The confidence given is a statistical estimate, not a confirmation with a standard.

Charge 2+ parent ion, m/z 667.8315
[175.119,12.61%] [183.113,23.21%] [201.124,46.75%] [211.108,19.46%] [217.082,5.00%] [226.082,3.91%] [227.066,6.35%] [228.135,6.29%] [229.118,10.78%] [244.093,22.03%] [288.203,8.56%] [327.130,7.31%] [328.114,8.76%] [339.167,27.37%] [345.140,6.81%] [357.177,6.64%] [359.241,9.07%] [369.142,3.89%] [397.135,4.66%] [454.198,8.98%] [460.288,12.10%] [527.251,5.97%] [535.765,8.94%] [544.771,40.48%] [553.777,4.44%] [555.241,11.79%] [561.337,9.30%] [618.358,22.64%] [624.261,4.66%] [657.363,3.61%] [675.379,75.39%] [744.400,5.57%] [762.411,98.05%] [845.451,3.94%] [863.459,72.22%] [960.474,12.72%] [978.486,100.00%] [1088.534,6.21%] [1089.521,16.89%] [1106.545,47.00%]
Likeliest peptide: EVQDTSGGTTALR
Assignment confidence: firm
Calculated mass: 1333.6474 Da
Precursor mass error: +0.8 ppm
Share of listed intensity explained: 91%
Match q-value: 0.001
Neutral mass: 1333.648 Da
Matched peaks: {"y10": 978.486, "y8": 762.411, "y7": 675.379, "y9": 863.459, "y11": 1106.545, "a2": 201.124, "y11-H2O²⁺": 544.771, "b3-H2O": 339.167, "y6": 618.358, "QD internal": 244.093, "b2-H2O": 211.108, "y11-NH3": 1089.521, "y10-H2O": 960.474, "y1": 175.119, "y4": 460.288, "b5-H2O": 555.241, "b2": 229.118, "y5": 561.337, "y3": 359.241, "b4-H2O": 454.198, "y2": 288.203, "QDT-H2O internal": 327.130, "QDT internal": 345.140, "b3": 357.177, "VQ internal": 228.135, "y11-H2O": 1088.534, "y8-H2O": 744.400, "DT internal": 217.082, "y11²⁺": 553.777, "y9-H2O": 845.451, "y7-H2O": 657.363}

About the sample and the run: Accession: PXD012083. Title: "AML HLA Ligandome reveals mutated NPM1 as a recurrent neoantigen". Organism: Homo sapiens. Sample conditions: clinical group: acute myeloid leukemia; extract: HLA-bound peptides (immunoprecipitation). Digestion: none; peptides measured without protease treatment. The method of fragmentation was HCD.